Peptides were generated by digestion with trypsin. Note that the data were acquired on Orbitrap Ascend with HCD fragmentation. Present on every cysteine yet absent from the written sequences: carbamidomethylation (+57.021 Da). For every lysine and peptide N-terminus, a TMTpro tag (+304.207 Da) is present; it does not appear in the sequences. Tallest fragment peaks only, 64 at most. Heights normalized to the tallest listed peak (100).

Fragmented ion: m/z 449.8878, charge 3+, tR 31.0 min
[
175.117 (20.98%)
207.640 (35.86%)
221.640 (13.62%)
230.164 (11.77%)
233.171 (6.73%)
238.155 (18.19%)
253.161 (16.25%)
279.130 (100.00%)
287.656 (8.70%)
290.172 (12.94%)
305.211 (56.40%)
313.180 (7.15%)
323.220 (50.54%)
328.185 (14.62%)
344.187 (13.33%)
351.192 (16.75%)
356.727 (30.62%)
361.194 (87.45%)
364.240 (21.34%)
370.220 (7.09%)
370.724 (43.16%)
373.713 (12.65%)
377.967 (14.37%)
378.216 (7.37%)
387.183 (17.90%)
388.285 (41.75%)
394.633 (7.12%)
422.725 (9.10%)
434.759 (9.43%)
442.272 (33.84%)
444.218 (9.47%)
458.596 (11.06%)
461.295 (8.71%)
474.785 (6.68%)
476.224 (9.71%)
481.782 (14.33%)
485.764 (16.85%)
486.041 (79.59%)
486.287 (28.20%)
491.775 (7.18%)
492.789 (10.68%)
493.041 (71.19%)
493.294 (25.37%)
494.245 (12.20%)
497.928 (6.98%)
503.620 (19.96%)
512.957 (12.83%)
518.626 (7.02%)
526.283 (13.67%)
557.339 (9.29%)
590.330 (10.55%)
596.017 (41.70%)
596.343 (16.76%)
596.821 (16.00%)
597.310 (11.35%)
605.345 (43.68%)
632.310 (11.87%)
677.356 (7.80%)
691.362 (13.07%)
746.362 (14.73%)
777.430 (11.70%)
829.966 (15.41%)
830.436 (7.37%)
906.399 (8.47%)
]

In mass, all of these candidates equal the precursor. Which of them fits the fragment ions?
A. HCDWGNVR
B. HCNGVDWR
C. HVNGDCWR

Which one? B, HCNGVDWR.

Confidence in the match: firm, 99%
Explained peaks: 175.117 [y1 +R]; 361.194 [y2 +W]; 476.224 [y3 +D]; 632.310 [y5 +GV]; 746.362 [y6 +N]; 906.399 [y7 +C]; 442.272 [b1 +H]; 221.640 [b1++]; 387.183 [b4++ +CNG]; 494.245 [b6++ +VD]; 444.218 [precursor-NH3+++]; 305.211 [tag ion]